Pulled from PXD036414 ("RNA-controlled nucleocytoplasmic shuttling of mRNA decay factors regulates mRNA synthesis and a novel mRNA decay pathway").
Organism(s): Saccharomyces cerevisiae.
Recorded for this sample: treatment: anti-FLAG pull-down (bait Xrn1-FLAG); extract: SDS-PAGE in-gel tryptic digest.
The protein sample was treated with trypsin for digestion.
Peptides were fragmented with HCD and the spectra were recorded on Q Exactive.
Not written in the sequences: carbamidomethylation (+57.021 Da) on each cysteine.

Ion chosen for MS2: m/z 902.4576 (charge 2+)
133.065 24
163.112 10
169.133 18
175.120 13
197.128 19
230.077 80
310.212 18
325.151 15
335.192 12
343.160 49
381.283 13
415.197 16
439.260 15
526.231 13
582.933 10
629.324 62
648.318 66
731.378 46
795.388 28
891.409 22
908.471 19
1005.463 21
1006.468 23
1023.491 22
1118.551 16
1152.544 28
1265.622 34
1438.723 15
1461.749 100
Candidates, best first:
  NDIPVLEDLFPDTSTK: very high
Calculated mass: 1802.8938 Da
Mass error: +3.8 ppm
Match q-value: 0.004
What each peak is: 1461.75 is y13, 230.08 is b2, 648.32 is y6, 343.16 is b3, 731.38 is y13(2+), 1265.62 is y11, 1152.54 is y10, 795.39 is y7, 1006.47 is y9-NH3, 1023.49 is y9, 908.47 is y8, 197.13 is internal-PV, 169.13 is internal-PV-CO, 310.21 is internal-IPV, 325.15 is b3-H2O, 335.19 is y3